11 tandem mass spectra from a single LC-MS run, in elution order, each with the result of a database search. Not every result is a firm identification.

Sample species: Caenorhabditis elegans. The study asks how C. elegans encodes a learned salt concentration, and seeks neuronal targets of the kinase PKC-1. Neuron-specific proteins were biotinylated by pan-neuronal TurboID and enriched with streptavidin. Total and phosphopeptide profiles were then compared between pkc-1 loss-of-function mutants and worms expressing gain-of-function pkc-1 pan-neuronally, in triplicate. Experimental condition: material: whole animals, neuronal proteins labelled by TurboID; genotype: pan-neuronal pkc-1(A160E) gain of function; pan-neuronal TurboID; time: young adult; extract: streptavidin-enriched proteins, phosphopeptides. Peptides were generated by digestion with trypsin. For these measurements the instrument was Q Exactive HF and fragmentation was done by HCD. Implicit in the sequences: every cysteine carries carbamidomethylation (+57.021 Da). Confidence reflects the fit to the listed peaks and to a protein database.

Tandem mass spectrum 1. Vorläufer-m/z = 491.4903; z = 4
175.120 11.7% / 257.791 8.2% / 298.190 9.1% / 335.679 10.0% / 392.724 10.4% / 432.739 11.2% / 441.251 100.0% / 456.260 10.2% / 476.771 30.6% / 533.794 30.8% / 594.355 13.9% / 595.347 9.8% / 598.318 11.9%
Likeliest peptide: KGS[+79.9663]KATDENAPATRPPSR
Confidence: 60%
Competing matches: KGSKAT[+79.9663]DENAPATRPPSR, 30%
Positional isomers that this scan does not fully resolve.
Measured neutral mass: 1961.932 Da
Annotated peaks for the leading candidate: 175.120 [y1], 456.260 [y4], 392.724 [y7²⁺], 441.251 [y8²⁺], 476.771 [y9²⁺], 533.794 [y10²⁺], 598.318 [y11²⁺], 594.355 [y5-H2O], 432.739 [y8-NH3²⁺], 335.679 [b7-H3PO4²⁺]

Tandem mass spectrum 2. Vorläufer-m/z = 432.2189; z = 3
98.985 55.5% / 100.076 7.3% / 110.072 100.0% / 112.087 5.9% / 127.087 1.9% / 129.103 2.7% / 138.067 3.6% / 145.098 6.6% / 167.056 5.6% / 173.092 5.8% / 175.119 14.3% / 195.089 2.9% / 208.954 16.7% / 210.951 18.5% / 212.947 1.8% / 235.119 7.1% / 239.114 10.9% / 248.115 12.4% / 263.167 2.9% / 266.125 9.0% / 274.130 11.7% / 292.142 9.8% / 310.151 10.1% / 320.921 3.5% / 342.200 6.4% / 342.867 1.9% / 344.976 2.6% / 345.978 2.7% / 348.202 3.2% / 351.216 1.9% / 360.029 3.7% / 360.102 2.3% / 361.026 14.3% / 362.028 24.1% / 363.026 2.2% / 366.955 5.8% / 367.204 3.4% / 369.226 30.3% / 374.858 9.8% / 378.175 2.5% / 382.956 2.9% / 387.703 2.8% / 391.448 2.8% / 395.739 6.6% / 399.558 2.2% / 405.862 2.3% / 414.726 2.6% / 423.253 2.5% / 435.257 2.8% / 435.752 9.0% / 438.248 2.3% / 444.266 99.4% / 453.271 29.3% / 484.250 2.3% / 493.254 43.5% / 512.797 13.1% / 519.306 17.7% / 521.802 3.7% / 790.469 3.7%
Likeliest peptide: ATHPPVRS[+79.9663]PPR
Confidence: 99%
Competing matches: n/a
Modified residues: phosphorylation on S8 | Bond coverage: 4 of 10 | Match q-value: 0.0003 | Measured neutral mass: 1293.635 Da
Annotated peaks: 175.119 [y1], 369.226 [y3], 493.254 [y8²⁺], 374.858 [y9³⁺], 173.092 [b2], 310.151 [b3], 351.216 [y3-H2O], 438.248 [y4-H3PO4], 790.469 [y7-H3PO4], 395.739 [y7-H3PO4²⁺], 444.266 [y8-H3PO4²⁺], 484.250 [y8-H2O²⁺], 512.797 [y9-H3PO4²⁺], 292.142 [b3-H2O], 414.726 [b8-H3PO4²⁺], 145.098 [a2], 399.558 [precursor-H3PO4³⁺], 235.119 [internal-HP], 239.114 [internal-TH], 110.072 [imm. H], 112.087 [imm. R-NH3]

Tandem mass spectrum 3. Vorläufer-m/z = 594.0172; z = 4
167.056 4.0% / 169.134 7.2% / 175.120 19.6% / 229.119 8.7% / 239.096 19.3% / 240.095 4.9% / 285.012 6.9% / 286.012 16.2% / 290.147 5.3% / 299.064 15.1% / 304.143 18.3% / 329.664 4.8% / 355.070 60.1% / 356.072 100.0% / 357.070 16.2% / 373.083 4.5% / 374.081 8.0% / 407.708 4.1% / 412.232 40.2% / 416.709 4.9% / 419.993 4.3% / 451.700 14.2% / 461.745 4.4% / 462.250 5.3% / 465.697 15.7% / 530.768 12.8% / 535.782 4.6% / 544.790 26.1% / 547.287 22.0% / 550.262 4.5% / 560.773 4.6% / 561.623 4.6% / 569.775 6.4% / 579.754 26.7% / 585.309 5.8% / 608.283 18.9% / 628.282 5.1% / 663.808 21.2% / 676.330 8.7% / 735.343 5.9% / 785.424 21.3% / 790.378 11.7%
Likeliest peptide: RATT[+79.9663]PEGHVEPVNDNEEKDR
Confidence: 70%
Competing matches: RAT[+79.9663]TPEGHVEPVNDNEEKDR, 20%
Positional isomers that this scan does not fully resolve.
Measured neutral mass: 2372.040 Da
Annotated peaks for the leading candidate: 175.120 [y1], 290.147 [y2], 547.287 [y4], 676.330 [y5], 790.378 [y6], 608.283 [y10²⁺], 465.697 [b8²⁺], 579.754 [b10²⁺], 628.282 [b11²⁺], 329.664 [y5-H2O²⁺], 663.808 [y11-H2O²⁺], 412.232 [b4-H3PO4], 416.709 [b8-H3PO4²⁺], 530.768 [b10-H3PO4²⁺]

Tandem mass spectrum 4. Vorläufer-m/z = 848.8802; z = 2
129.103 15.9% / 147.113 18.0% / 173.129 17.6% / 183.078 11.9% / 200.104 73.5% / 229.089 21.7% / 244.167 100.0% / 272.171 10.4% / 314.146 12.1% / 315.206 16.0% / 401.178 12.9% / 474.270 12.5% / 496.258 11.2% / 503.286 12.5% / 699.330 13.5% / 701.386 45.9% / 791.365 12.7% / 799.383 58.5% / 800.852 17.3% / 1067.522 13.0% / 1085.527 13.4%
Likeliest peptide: AQNSLNNSS[+79.9663]PTSTAPK
Confidence: 75%
Competing matches: AQNSLNNS[+79.9663]SPTSTAPK, 20%
Positional isomers that this scan does not fully resolve.
Measured neutral mass: 1695.746 Da
Annotated peaks for the leading candidate: 147.113 [y1], 244.167 [y2], 315.206 [y3], 503.286 [y5], 701.386 [y7], 200.104 [b2], 314.146 [b3], 401.178 [b4], 129.103 [y1-H2O], 1085.527 [y11-H3PO4], 183.078 [b2-NH3], 496.258 [b5-H2O]

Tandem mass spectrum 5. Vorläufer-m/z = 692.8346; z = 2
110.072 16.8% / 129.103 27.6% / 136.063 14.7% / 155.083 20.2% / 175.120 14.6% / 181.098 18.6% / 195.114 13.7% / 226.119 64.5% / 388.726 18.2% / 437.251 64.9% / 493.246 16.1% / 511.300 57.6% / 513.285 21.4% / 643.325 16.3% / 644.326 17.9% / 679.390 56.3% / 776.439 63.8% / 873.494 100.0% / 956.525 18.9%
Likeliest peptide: ATAST[+79.9663]PPPAPPAAR
Confidence: 65%
Competing matches: AT[+79.9663]ASTPPPAPPAAR, 20%; ATAS[+79.9663]TPPPAPPAAR, 5%
Positional isomers that this scan does not fully resolve.
Measured neutral mass: 1383.655 Da
Annotated peaks for the leading candidate: 175.120 [y1], 511.300 [y5], 679.390 [y7], 776.439 [y8], 388.726 [y8²⁺], 873.494 [y9], 437.251 [y9²⁺], 956.525 [y10-H3PO4], 155.083 [b2-H2O], 226.119 [b3-H2O], 195.114 [internal-PP]

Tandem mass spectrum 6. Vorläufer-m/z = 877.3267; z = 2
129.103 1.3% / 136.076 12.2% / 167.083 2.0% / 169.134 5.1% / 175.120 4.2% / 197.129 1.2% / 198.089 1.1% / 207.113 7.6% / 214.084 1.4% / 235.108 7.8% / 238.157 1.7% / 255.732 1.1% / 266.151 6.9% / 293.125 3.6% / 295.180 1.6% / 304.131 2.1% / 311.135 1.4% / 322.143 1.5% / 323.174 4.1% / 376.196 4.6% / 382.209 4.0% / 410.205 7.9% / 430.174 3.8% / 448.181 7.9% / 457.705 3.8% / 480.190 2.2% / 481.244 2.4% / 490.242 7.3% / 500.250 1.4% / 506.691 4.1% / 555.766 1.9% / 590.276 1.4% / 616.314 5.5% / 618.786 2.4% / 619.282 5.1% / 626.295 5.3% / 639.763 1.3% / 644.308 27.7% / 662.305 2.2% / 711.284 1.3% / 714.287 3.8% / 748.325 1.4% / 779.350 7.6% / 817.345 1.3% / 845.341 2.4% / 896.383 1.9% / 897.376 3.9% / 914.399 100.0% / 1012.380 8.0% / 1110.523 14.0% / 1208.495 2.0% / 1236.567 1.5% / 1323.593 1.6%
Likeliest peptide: YASGS[+79.9663]PVPS[+79.9663]EENSNR
Confidence: 90%
Competing matches: YAS[+79.9663]GSPVPS[+79.9663]EENSNR, 5%
Positional isomers that this scan does not fully resolve.
Modified residues: phosphorylation on S5 and phosphorylation on S9 | Bond coverage: 9 of 14 | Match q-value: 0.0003 | Measured neutral mass: 1752.639 Da
Annotated peaks for the leading candidate: 175.120 [y1], 376.196 [y3], 490.242 [y4], 619.282 [y5], 748.325 [y6], 1012.380 [y8], 506.691 [y8²⁺], 1208.495 [y10], 235.108 [b2], 322.143 [b3], 817.345 [y7-H3PO4], 914.399 [y8-H3PO4], 457.705 [y8-H3PO4²⁺], 1110.523 [y10-H3PO4], 555.766 [y10-H3PO4²⁺], 711.284 [y13-H3PO4²⁺], 304.131 [b3-H2O], 448.181 [b5-H3PO4], 644.308 [b7-H3PO4], 207.113 [a2], 169.134 [internal-PV-CO], 197.129 [internal-PV], 136.076 [imm. Y]

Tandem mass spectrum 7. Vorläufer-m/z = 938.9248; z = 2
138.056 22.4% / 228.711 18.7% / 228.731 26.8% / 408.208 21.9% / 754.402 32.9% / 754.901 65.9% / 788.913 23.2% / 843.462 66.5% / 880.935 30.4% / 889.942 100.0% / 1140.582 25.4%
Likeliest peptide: DSS[+79.9663]PRNPEAPPIQSSSK
Confidence: 85%
Competing matches: none of these, 15%
Modified residues: phosphorylation on S3 | Bond coverage: 4 of 16 | Measured neutral mass: 1875.835 Da
Annotated peaks: 408.208 [y4], 843.462 [y8], 1140.582 [y11], 754.402 [y14²⁺], 788.913 [y15-H3PO4²⁺], 889.942 [precursor-H3PO4²⁺]

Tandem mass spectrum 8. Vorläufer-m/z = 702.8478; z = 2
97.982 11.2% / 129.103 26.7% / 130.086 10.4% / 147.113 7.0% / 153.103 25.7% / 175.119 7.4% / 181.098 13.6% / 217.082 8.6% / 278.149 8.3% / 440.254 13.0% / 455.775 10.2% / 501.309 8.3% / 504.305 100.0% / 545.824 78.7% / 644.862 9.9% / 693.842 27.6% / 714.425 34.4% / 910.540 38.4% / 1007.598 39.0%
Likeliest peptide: EST[+79.9663]PPVGRPLGSK
Confidence: 98%
Competing matches: n/a
Modified residues: phosphorylation on T3 | Bond coverage: 6 of 12 | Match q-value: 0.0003 | Measured neutral mass: 1403.681 Da
Annotated peaks: 147.113 [y1], 501.309 [y5], 714.425 [y7], 910.540 [y9], 455.775 [y9²⁺], 1007.598 [y10], 504.305 [y10²⁺], 217.082 [b2], 129.103 [y1-H2O], 130.086 [y1-NH3], 545.824 [y11-H3PO4²⁺], 693.842 [precursor-H2O²⁺]

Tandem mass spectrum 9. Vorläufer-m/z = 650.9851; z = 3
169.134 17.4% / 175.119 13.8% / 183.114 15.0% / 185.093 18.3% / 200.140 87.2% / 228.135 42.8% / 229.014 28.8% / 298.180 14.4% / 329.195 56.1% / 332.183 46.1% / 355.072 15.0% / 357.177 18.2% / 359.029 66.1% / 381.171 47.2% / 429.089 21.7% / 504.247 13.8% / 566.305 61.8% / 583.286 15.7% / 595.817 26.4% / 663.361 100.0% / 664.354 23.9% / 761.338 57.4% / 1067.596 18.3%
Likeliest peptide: NLEAHVKPVSDPPAS[+79.9663]PGR
Confidence: 90%
Competing matches: n/a
Modified residues: phosphorylation on S15 | Bond coverage: 6 of 17 | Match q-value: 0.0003 | Measured neutral mass: 1949.933 Da
Annotated peaks: 175.119 [y1], 329.195 [y3], 761.338 [y7], 381.171 [y7²⁺], 228.135 [b2], 357.177 [b3], 664.354 [b6], 595.817 [b11²⁺], 566.305 [y6-H3PO4], 663.361 [y7-H3PO4], 332.183 [y7-H3PO4²⁺], 200.140 [a2]

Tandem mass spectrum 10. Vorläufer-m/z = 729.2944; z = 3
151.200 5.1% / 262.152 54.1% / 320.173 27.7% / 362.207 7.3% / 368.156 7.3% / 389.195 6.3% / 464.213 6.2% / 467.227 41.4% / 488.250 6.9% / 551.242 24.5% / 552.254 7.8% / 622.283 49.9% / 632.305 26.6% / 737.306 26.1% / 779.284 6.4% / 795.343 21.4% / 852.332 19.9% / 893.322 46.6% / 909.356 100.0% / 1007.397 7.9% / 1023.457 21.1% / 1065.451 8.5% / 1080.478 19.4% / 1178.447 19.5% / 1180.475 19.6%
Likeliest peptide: RYS[+79.9663]YENIDGVGDDASSDSR
Confidence: 99%
Competing matches: n/a
Modified residues: phosphorylation on S3 | Bond coverage: 13 of 18 | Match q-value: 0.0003 | Measured neutral mass: 2184.861 Da
Annotated peaks: 262.152 [y2], 464.213 [y4], 551.242 [y5], 622.283 [y6], 737.306 [y7], 852.332 [y8], 909.356 [y9], 1065.451 [y11], 1180.475 [y12], 320.173 [b2], 779.284 [b5], 893.322 [b6], 1178.447 [b9], 389.195 [b3-H3PO4], 552.254 [b4-H3PO4], 795.343 [b6-H3PO4], 1023.457 [b8-H3PO4], 1080.478 [b9-H3PO4]

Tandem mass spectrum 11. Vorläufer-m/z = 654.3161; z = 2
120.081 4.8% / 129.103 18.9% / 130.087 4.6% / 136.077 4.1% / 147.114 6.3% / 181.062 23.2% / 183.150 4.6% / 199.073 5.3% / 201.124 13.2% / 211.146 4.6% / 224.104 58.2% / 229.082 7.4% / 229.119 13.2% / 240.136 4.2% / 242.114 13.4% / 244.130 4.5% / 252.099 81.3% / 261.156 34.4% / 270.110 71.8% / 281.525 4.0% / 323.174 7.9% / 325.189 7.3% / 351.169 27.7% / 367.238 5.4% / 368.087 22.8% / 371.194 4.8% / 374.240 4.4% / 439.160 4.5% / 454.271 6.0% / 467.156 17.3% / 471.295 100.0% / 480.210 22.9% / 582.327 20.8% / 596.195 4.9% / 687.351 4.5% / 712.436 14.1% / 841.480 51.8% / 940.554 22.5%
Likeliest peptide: [+42.0106]-SS[+79.9663]AVELQPLNK
Confidence: 75%
Competing matches: [+42.0106]-S[+79.9663]SAVELQPLNK, 25%
Positional isomers that this scan does not fully resolve.
Measured neutral mass: 1306.618 Da
Annotated peaks for the leading candidate: 147.114 [y1], 261.156 [y2], 374.240 [y3], 471.295 [y4], 712.436 [y6], 841.480 [y7], 940.554 [y8], 368.087 [b3], 467.156 [b4], 596.195 [b5], 129.103 [y1-H2O], 130.087 [y1-NH3], 244.130 [y2-NH3], 454.271 [y4-NH3], 582.327 [y5-NH3], 199.073 [b2-H3PO4], 270.110 [b3-H3PO4], 439.160 [a4], 183.150 [internal-PL-CO], 201.124 [internal-VE-CO], 211.146 [internal-PL], 229.119 [internal-VE], 325.189 [internal-PLN], 371.194 [internal-ELQ]